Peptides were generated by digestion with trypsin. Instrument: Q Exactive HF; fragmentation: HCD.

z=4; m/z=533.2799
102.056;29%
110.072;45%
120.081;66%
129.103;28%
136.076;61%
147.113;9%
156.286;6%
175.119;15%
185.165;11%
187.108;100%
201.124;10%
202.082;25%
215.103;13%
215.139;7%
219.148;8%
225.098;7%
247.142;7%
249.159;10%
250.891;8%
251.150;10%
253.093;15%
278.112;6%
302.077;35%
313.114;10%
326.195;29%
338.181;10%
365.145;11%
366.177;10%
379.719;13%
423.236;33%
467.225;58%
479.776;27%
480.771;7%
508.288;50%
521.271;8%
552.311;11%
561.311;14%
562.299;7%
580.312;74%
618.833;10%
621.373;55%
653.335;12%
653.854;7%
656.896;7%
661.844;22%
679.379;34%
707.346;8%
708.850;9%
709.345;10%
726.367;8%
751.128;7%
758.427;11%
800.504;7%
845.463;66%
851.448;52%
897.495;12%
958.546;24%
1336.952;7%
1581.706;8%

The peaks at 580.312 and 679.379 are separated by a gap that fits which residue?
Observed 99.067, residue mass 99.068, matched to valine (V).

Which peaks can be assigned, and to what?
102.06 immonium E
110.07 immonium H
120.08 immonium F
136.08 immonium Y
175.12 y1
201.12 LS internal
202.08 SN internal
215.14 b2
219.15 FV-CO internal
225.10 SH internal
247.14 FV internal
251.15 LH internal
253.09 HD internal
278.11 NY internal
338.18 LSH internal
365.15 SNY internal
366.18 LHD internal
379.72 y6²⁺
423.24 y7²⁺
467.23 b4
479.78 y8²⁺
508.29 y4
552.31 a5
561.31 y9²⁺
562.30 b5-H2O
580.31 b5
621.37 y5
653.34 y11-NH3²⁺
661.84 y11²⁺
679.38 b6
726.37 y12²⁺
758.43 y6
845.46 y7
958.55 y8

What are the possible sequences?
{"TLHDLVESNYLSHLSFVR": "very strong"}